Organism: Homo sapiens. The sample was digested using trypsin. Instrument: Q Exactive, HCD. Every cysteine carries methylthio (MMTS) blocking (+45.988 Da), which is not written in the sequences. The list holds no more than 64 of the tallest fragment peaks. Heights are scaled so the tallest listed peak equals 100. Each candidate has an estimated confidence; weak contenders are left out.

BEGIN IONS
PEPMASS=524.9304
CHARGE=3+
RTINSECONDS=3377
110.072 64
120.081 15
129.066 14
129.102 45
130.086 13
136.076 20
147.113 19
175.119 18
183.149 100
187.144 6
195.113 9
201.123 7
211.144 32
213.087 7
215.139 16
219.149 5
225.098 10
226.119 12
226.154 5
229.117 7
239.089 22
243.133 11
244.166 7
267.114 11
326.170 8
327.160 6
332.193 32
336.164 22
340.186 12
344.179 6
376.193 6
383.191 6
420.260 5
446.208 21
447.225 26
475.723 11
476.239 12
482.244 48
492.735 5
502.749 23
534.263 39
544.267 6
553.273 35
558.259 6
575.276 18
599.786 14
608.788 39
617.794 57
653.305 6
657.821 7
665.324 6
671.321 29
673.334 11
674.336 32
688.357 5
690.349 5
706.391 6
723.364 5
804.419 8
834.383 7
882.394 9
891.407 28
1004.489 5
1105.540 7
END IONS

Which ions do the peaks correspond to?
mz,ion
110.072,immonium H
129.066,b(2)
136.076,immonium Y
175.119,y(1)
183.149,PI-CO internal
187.144,TL-CO internal
211.144,PI internal
215.139,TL internal
225.098,HS internal
226.119,b(3)
243.133,IE internal
326.170,IET-H2O internal
327.160,y(6)-H2O 2+
336.164,y(6) 2+
340.186,PIE internal
344.179,IET internal
376.193,y(3)
446.208,y(8) 2+
482.244,y(13) 3+
502.749,y(9) 2+
534.263,y(5)
544.267,y(10)-H2O 2+
553.273,y(10) 2+
608.788,y(11)-H2O 2+
617.794,y(11) 2+
653.305,y(6)-H2O
665.324,y(12)-H2O 2+
671.321,y(6)
674.336,y(12) 2+
834.383,y(7)
891.407,y(8)
1004.489,y(9)
1105.540,y(10)

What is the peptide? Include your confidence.
1) GAPIETLGYHSASNR	0.99